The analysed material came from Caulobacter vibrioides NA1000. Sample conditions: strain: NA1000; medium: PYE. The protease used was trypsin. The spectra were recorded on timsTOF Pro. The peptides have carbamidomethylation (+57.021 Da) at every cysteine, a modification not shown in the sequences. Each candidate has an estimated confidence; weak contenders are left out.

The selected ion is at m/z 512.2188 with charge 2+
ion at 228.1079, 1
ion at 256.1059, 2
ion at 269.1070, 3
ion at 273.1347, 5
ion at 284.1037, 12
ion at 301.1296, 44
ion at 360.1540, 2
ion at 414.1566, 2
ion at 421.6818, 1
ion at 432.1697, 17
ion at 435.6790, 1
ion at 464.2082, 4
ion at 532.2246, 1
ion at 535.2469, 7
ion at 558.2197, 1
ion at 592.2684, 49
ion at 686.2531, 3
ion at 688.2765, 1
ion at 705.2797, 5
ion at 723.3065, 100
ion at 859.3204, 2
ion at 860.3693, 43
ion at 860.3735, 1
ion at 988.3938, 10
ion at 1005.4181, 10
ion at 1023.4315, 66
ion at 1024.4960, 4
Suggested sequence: YHMGASSDR
Reliability: firm, 99%
Lower-ranked matches: none
Formula: C41H62N14O15S | Calculated mass: 1022.4240 Da | Bond coverage: 5 of 8 | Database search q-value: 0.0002 | Measured neutral mass: 1022.423 Da | Order not fixed by the main ion series: S6-R9
Peak annotations: 464.2082 [y4] | 535.2469 [y5] | 592.2684 [y6] | 723.3065 [y7] | 860.3693 [y8] | 301.1296 [b2] | 432.1697 [b3] | 360.1540 [y3-NH3] | 421.6818 [y8-H2O++] | 414.1566 [b3-H2O] | 273.1347 [a2] | 1023.4315 [precursor] | 269.1070 [int HM]